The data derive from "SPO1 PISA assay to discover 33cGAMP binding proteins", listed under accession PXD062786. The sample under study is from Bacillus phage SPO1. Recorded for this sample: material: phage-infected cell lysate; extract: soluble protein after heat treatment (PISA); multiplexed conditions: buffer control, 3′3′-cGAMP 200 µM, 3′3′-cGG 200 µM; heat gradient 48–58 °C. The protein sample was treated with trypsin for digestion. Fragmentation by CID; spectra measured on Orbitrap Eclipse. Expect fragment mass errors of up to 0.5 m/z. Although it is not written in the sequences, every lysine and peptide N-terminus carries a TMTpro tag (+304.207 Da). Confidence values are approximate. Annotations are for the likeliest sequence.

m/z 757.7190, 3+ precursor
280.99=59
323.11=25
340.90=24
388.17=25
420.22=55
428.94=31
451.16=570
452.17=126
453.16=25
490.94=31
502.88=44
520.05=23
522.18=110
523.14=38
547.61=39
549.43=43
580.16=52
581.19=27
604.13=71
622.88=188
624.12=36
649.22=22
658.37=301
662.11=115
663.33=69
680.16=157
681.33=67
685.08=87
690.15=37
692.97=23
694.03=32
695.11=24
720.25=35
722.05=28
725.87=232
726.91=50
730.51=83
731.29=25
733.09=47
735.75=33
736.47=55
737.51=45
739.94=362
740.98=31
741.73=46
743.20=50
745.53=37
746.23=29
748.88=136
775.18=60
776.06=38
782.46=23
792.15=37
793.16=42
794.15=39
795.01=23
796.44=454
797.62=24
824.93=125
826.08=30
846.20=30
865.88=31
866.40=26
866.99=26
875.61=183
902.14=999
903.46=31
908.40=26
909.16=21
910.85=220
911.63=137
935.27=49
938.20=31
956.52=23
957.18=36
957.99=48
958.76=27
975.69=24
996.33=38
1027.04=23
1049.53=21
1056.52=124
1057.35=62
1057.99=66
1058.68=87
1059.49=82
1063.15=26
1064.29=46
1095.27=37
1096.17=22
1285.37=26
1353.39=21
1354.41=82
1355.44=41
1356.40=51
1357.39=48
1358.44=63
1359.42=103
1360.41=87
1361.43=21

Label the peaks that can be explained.
b1+ at 420.22, y1+ at 451.16, y1+ 13C at 452.17, y2+ at 522.18, y2+ 13C at 523.14, b8++ at 622.88, b3+ at 649.22, b9++ at 658.37, y4+ at 680.16, y4+ 13C at 681.33, b10++ at 739.94, b11++ at 796.44, b12++ at 824.93, b13++ at 875.61, b14-H2O++ at 902.14, b14++ at 910.85, y6+ at 956.52

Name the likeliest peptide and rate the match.
DNDDYVAM(+15.99)AYIGTAK (almost certain)

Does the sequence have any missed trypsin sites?
No.

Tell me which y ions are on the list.
y1, y2, y4 and y6.

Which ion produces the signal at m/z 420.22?
m/z 420.22: b1+, the first residue (D), charge 1+.

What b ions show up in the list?
b1, b3, b8, b9, b10, b11, b12, b13 and b14.